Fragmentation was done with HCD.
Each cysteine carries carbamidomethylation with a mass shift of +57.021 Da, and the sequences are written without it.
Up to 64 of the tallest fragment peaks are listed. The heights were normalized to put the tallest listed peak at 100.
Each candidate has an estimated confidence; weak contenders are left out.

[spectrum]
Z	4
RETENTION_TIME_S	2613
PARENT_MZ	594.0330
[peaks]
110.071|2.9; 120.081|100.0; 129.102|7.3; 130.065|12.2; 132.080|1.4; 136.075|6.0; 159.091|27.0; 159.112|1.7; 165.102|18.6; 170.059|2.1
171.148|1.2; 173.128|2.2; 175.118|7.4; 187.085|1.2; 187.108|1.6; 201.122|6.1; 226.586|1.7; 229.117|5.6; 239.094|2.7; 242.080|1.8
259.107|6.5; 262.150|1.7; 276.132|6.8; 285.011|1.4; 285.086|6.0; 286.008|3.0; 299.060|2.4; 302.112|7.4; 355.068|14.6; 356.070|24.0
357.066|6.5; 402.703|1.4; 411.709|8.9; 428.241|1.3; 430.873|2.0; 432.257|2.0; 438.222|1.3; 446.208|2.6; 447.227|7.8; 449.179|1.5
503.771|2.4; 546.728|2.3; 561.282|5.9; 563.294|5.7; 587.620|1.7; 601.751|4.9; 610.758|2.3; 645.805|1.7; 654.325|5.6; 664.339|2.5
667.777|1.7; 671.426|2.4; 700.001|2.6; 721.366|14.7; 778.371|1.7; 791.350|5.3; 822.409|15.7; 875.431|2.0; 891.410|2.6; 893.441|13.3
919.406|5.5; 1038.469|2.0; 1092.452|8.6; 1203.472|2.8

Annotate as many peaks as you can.
* 175.118 = y1
* 432.257 = y3
* 563.294 = y4
* 664.339 = y5
* 721.366 = y6
* 822.409 = y7
* 411.709 = y7++
* 893.441 = y8
* 447.227 = y8++
* 503.771 = y9++
* 561.282 = y10++
* 654.325 = y11++
* 700.001 = y17+++
* 276.132 = b2
* 919.406 = b7
* 402.703 = y7-H2O++
* 875.431 = y8-H2O
* 438.222 = y8-H2O++
* 645.805 = y11-NH3++
* 259.107 = b2-NH3
* 891.410 = a7
* 201.122 = internal-DL-CO
* 229.117 = internal-DL
* 302.112 = internal-WD
* 449.179 = internal-FWD
* 120.081 = immonium F
* 159.091 = immonium W

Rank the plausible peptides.
- FQGDREWFWDLATGTMKER | confident

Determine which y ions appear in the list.
y1, y3, y4, y5, y6, y7, y8, y9, y10, y11 and y17.

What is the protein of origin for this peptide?
Hemopexin (HPX, P02790), residues 162 to 180.

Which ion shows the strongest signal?
The signal at m/z 120.081 is annotated immonium F: the immonium ion of phenylalanine.

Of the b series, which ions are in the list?
b2 and b7.